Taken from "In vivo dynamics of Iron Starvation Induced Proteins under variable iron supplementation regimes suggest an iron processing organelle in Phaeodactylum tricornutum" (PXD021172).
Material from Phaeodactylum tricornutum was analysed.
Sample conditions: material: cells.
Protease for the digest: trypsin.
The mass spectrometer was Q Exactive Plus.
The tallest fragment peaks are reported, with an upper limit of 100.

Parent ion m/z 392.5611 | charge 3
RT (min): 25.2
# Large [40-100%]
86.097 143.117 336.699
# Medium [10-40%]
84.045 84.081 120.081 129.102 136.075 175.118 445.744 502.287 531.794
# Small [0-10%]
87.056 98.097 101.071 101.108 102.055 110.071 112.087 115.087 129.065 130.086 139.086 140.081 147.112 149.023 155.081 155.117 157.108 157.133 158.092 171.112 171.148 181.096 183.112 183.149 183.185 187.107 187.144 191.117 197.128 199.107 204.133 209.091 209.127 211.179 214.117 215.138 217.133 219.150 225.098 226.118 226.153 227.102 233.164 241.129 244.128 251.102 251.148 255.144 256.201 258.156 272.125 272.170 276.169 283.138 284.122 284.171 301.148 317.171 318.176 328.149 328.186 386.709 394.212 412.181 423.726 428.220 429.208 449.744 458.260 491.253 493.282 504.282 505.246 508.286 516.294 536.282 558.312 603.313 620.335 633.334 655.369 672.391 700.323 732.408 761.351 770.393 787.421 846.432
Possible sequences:
1. IFKDPFRPR (99%)
Modifications: none
Calculated mass: 1174.6611 Da
Bonds covered: 6 of 8
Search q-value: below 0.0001
From protein: Glutamine synthetase (PTTT1_LOCUS15412, A0A8J9X178)
Protein positions: 34-42
Organism: Phaeodactylum tricornutum
Order not shown by the fragments: P5-R7
Fragment ions: 175.118 [y1+]; 272.170 [y2+]; 672.391 [y5+]; 336.699 [y5++]; 787.421 [y6+]; 394.212 [y6++]; 458.260 [y7++]; 531.794 [y8++]; 504.282 [b4+]; 157.108 [y1-H2O+]; 158.092 [y1-NH3+]; 255.144 [y2-NH3+]; 558.312 [y4-NH3+]; 655.369 [y5-NH3+]; 328.186 [y5-NH3++]; 770.393 [y6-NH3+]; 449.744 [y7-NH3++]; 244.128 [b4-NH3++]; 233.164 [a2+]; 276.169 [internal FK]; 84.081 [imm K-NH3]; 86.097 [imm L/I]; 101.108 [imm K]; 112.087 [imm R-NH3]; 120.081 [imm F]